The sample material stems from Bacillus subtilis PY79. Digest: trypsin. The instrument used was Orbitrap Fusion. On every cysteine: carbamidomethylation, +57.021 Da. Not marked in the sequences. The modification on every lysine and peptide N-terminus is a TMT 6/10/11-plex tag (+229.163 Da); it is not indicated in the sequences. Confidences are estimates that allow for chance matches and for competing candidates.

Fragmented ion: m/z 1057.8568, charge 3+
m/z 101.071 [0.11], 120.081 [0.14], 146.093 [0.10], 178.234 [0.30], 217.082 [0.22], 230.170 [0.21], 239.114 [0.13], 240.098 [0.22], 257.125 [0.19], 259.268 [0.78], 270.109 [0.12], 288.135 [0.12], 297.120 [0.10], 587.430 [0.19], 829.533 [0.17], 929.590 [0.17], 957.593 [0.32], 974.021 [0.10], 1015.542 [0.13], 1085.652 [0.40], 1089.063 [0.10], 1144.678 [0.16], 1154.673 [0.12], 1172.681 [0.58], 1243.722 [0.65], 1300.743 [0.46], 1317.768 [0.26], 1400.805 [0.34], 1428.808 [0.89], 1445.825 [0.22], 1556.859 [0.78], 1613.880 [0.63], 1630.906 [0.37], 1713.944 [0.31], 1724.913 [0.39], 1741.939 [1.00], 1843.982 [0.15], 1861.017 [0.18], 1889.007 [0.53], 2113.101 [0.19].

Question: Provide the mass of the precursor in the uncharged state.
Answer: M = (m/z − 1.00728) × 3 = 3170.549 Da.

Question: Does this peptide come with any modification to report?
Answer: No modifications to list.

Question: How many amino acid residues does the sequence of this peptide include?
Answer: 25 residues in total.

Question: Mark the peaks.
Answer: 587.430 is b1 +K, 829.533 is b3 +QN, 957.593 is b4 +Q, 1085.652 is b5 +Q, 1172.681 is b6 +S, 1243.722 is b7 +A, 1300.743 is b8 +G, 1428.808 is b9 +Q, 1556.859 is b10 +Q, 1613.880 is b11 +G, 1741.939 is b12 +Q, 1889.007 is b13 +F, 257.125 is y2-18, 1154.673 is b6-18, 1724.913 is b12-17, 1400.805 is a9, 1713.944 is a12, 1861.017 is a13, 217.082 is int(SE), 101.071 is Q immonium, 120.081 is F immonium, 230.170 is whole tag

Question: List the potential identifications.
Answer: KQNQQSAGQQGQFGTEFASETDAQQ - confident, 99%